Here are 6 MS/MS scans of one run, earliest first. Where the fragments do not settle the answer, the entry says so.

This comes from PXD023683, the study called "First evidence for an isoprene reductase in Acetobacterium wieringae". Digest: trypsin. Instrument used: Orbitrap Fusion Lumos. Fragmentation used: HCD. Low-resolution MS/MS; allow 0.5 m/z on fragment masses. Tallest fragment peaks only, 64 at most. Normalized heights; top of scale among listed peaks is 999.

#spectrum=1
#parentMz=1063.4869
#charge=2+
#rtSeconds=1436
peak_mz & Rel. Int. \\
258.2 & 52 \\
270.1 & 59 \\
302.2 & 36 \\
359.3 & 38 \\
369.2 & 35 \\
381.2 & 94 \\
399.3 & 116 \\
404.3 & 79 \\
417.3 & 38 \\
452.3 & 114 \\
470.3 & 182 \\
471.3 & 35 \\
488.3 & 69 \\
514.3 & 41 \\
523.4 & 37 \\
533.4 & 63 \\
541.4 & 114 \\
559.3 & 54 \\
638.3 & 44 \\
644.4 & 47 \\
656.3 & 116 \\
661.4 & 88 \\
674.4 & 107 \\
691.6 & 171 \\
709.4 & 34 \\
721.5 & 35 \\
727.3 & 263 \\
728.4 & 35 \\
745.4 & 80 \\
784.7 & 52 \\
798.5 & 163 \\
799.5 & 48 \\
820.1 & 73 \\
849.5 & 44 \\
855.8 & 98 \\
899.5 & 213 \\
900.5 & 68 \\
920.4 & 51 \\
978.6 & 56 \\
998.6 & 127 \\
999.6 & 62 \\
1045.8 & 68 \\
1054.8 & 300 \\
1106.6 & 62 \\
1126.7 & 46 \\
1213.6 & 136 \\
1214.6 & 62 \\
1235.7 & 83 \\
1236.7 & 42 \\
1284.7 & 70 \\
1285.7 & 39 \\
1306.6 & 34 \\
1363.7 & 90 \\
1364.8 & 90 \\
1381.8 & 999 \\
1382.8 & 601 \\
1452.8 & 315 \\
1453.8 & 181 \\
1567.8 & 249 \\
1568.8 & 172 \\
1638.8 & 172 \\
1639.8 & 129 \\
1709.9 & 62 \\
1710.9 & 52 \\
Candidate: EGTEAADAPASQVTHQEGAQ(+0.98)K
Posterior probability: 95%
PTMs: deamidation on Q20 | Monoisotopic mass: 2124.9560 Da | Mass error: +1.5 ppm | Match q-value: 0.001
Peak annotations: 404.3 y4, 533.4 y5, 661.4 y6, 798.5 y7, 899.5 y8, 998.6 y9, 1126.7 y10, 1213.6 y11, 1284.7 y12, 1381.8 y13, 691.6 y13^2, 1452.8 y14, 1567.8 y15, 784.7 y15^2, 1638.8 y16, 820.1 y16^2, 1709.9 y17, 855.8 y17^2, 417.3 b4, 488.3 b5, 559.3 b6, 674.4 b7, 745.4 b8, 258.2 y2-H2O, 644.4 y6-NH3, 1363.7 y13-H2O, 1364.8 y13-NH3, 270.1 b3-H2O, 399.3 b4-H2O, 470.3 b5-H2O, 541.4 b6-H2O, 656.3 b7-H2O, 727.3 b8-H2O or y14^2, 1054.8 precursor-H2O^2, 799.5 y7 M+1, 900.5 y8 M+1, 999.6 y9 M+1, 1214.6 y11 M+1, 1285.7 y12 M+1, 1382.8 y13 M+1, 1453.8 y14 M+1, 1568.8 y15 M+1, 1639.8 y16 M+1, 1710.9 y17 M+1

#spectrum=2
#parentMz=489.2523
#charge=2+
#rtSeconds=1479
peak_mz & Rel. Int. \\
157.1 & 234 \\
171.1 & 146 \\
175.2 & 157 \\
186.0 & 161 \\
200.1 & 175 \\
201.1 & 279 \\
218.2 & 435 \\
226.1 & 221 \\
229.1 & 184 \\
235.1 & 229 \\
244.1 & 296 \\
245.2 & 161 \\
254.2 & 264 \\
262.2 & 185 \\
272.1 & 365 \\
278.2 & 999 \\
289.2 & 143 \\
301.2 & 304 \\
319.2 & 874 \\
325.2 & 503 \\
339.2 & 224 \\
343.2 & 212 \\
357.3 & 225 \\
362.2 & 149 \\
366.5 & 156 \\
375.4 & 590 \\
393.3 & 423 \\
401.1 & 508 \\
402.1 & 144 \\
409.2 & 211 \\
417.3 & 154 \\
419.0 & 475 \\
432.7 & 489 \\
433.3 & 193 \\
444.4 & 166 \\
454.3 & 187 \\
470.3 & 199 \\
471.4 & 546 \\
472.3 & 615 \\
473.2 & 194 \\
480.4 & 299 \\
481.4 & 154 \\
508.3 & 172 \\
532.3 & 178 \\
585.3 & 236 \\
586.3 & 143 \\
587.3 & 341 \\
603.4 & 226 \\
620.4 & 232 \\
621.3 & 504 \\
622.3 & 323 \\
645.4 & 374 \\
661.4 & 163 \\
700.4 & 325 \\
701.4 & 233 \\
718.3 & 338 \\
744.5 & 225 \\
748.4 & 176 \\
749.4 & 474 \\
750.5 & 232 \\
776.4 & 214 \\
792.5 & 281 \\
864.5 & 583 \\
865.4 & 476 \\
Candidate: LDKLDN(+0.98)MK
Posterior probability: 99%
PTMs: deamidation on N6 | Monoisotopic mass: 976.4899 Da | Mass error: +0.1 ppm | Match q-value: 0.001
Peak annotations: 278.2 y2, 393.3 y3, 508.3 y4, 621.3 y5, 749.4 y6, 375.4 y6^2, 864.5 y7, 432.7 y7^2, 229.1 b2, 357.3 b3, 470.3 b4, 585.3 b5, 700.4 b6, 603.4 y5-H2O, 339.2 b3-H2O, 201.1 a2, 480.4 precursor-H2O^2, 750.5 y6 M+1

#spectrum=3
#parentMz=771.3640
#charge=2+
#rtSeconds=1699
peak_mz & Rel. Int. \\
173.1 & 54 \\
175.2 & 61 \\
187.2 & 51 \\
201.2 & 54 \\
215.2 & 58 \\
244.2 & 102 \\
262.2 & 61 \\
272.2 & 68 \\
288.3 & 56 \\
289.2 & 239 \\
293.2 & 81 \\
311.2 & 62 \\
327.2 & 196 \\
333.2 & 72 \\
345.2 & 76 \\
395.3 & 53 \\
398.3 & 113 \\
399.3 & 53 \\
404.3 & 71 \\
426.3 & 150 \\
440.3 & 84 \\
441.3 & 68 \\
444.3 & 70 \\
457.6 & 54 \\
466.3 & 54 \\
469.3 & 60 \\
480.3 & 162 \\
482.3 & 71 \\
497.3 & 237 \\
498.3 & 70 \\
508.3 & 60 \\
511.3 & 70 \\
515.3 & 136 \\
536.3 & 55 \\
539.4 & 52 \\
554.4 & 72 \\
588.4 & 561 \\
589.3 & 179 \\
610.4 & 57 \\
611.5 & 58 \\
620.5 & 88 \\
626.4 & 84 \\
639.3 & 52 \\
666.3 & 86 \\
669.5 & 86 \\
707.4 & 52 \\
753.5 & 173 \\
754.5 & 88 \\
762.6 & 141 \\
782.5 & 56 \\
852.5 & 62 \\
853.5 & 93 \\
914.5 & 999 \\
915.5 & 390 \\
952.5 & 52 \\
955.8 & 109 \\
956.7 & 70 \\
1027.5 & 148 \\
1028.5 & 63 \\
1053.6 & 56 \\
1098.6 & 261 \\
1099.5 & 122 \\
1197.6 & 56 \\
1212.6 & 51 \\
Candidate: DGATVAIPNDPSN(+0.98)GGR
Posterior probability: 98%
PTMs: deamidation on N13 | Monoisotopic mass: 1540.7118 Da | Mass error: +1.1 ppm | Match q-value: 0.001
Peak annotations: 175.2 y1, 289.2 y3, 404.3 y4, 588.4 y6, 914.5 y9, 1027.5 y10, 1098.6 y11, 1197.6 y12, 173.1 b2, 244.2 b3, 345.2 b4, 444.3 b5, 515.3 b6, 215.2 y2-NH3, 272.2 y3-NH3, 327.2 b4-H2O, 426.3 b5-H2O, 497.3 b6-H2O, 610.4 b7-H2O, 707.4 b8-H2O, 762.6 precursor-H2O^2, 589.3 y6 M+1, 915.5 y9 M+1, 1028.5 y10 M+1, 1099.5 y11 M+1

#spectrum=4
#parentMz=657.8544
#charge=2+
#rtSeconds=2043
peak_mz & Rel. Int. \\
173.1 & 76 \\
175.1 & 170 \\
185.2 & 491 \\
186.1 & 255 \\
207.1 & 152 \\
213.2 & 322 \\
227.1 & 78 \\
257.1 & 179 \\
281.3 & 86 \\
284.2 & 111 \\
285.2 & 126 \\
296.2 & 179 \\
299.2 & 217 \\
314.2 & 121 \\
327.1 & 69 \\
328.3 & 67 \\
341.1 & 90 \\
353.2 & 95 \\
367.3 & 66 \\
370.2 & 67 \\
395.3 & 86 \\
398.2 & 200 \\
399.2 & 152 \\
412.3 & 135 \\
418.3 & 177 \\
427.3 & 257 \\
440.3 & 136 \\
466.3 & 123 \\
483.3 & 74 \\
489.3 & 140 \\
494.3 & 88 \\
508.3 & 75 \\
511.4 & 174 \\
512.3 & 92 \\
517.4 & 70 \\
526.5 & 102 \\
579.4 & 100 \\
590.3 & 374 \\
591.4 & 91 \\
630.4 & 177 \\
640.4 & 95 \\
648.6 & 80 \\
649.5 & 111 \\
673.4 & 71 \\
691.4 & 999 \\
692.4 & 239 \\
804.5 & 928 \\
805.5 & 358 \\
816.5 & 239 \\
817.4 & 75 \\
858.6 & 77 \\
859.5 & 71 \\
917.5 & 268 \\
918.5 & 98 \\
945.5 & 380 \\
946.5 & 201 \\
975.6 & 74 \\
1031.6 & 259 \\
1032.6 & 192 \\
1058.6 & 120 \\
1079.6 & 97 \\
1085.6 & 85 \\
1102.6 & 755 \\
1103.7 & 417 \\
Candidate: ANAIESVLVENR
Posterior probability: 90%
PTMs: none | Monoisotopic mass: 1313.6939 Da | Mass error: +0.2 ppm | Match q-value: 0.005
Peak annotations: 175.1 y1, 418.3 y3, 517.4 y4, 630.4 y5, 816.5 y7, 945.5 y8, 1058.6 y9, 186.1 b2, 257.1 b3, 370.2 b4, 353.2 b4-NH3, 817.4 y7 M+1, 946.5 y8 M+1

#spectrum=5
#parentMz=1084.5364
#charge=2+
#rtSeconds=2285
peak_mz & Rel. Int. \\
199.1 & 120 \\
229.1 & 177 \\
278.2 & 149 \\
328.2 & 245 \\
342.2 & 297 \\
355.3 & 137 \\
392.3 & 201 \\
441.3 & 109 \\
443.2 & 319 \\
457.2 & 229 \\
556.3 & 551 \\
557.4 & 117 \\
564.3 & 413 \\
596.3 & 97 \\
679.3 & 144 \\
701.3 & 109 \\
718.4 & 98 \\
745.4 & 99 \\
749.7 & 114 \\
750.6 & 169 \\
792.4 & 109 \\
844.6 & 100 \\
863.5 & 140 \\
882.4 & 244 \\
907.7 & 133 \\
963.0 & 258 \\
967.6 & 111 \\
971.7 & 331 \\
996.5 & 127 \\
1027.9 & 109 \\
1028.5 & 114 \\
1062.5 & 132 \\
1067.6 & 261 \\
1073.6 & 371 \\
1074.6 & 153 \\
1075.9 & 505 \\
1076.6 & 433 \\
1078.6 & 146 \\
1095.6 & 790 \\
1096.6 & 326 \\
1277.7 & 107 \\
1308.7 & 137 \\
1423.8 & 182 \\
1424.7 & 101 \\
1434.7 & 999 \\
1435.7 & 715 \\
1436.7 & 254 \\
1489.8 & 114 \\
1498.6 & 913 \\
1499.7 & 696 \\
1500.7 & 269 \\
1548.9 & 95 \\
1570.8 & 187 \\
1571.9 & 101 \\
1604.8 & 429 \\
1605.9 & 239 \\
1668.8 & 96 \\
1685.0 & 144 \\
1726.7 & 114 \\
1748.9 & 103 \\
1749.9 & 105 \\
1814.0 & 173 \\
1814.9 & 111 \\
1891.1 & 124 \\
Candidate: ILQENFDNVPIALDTANMK and a sodium ion in place of a proton (+21.982 Da), position not fixed by the fragments
Posterior probability: 45%
Other possibilities: LLQENFDNVPIALDTANMK + a sodium ion in place of a proton (+21.982 Da) (site open), probability 45%
Peak annotations under the best match: 278.2 y2, 392.3 y3, 564.3 y5, 679.3 y6, 792.4 y7, 863.5 y8, 1073.6 y10, 1423.8 y13, 1570.8 y14, 1685.0 y15, 1814.0 y16, 907.7 y16^2, 971.7 y17^2, 355.3 b3, 745.4 b6, 882.4 b7, 996.5 b8, 1095.6 b9, 1489.8 b13, 1604.8 b14, 1891.1 b17, 1078.6 b9-NH3, 199.1 a2, 1067.6 a9, 1277.7 a11, 1748.9 a16, 1075.9 precursor-H2O^2, 1074.6 y10 M+1, 1096.6 b9 M+1, 1424.7 y13 M+1, 1571.9 y14 M+1, 1605.9 b14 M+1, 1814.9 y16 M+1

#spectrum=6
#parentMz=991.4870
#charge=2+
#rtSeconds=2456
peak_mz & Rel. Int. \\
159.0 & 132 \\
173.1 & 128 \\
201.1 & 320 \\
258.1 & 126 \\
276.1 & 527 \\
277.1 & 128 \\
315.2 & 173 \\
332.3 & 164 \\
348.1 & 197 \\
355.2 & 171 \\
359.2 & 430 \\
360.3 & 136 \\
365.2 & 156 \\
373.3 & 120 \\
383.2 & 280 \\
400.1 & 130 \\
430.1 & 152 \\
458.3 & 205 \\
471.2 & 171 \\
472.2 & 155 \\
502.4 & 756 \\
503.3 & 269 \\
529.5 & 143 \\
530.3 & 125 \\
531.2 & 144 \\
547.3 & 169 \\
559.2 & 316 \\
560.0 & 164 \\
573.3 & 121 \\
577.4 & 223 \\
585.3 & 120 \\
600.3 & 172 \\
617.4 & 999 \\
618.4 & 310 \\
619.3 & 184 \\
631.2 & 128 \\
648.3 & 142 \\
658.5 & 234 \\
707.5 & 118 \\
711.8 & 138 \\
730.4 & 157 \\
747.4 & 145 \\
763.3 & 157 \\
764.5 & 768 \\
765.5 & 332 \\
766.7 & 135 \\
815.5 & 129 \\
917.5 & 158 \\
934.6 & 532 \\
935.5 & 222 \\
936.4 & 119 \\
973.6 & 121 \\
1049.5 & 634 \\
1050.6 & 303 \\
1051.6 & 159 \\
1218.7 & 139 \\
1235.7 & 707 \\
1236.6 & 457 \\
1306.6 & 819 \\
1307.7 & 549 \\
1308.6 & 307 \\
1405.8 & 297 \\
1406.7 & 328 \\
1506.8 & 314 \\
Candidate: AEFQTVAWDGIFN(+0.98)GLNAK
Posterior probability: 95%
PTMs: deamidation on N13 | Monoisotopic mass: 1980.9581 Da | Mass error: +0.7 ppm | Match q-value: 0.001
Peak annotations: 332.3 y3, 502.4 y5, 617.4 y6, 764.5 y7, 934.6 y9, 1049.5 y10, 1235.7 y11, 1306.6 y12, 1405.8 y13, 1506.8 y14, 201.1 b2, 348.1 b3, 577.4 b5, 747.4 b7, 1218.7 b11, 315.2 y3-NH3, 600.3 y6-NH3, 917.5 y9-NH3, 458.3 b4-H2O, 658.5 b6-H2O, 730.4 b7-NH3, 173.1 a2, 648.3 a6, 159.0 immonium W, 503.3 y5 M+1, 618.4 y6 M+1, 765.5 y7 M+1, 935.5 y9 M+1, 1050.6 y10 M+1, 1236.6 y11 M+1, 1307.7 y12 M+1